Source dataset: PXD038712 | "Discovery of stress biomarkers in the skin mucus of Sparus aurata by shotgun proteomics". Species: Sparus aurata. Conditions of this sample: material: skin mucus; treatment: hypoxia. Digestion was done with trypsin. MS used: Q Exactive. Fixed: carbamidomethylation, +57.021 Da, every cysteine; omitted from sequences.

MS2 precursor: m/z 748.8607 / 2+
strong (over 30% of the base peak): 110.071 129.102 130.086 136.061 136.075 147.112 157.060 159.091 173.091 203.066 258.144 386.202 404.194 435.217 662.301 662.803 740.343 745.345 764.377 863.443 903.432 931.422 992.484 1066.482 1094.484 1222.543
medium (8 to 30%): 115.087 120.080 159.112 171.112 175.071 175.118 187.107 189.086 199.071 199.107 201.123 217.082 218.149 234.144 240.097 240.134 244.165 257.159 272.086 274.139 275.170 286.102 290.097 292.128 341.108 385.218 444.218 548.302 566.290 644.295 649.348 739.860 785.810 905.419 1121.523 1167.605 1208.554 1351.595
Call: SRAEAETWYQQK
Conf.: secure, 99%
Chemical formula: C65H97N19O22
Intensity explained: 42%
Bonds covered: 7 of 11
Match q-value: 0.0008
Protein match: Keratin 5 (LOC115584555, A0A671UA90)
Position in protein: 341-352
Organism: Sparus aurata
Cleavage: one end was not made by the enzyme
Order not shown by the fragments: S1-E4, A5-E6
Matched peaks:
147.112 y1
275.170 y2
566.290 y4
444.218 b4
644.295 b6
745.345 b7
931.422 b8
1094.484 b9
1222.543 b10
129.102 y1-H2O
130.086 y1-NH3
257.159 y2-H2O
258.144 y2-NH3
385.218 y3-H2O
386.202 y3-NH3
903.432 a8
740.343 prec-NH3(2+)
136.075 imm(Y)
159.091 imm(W)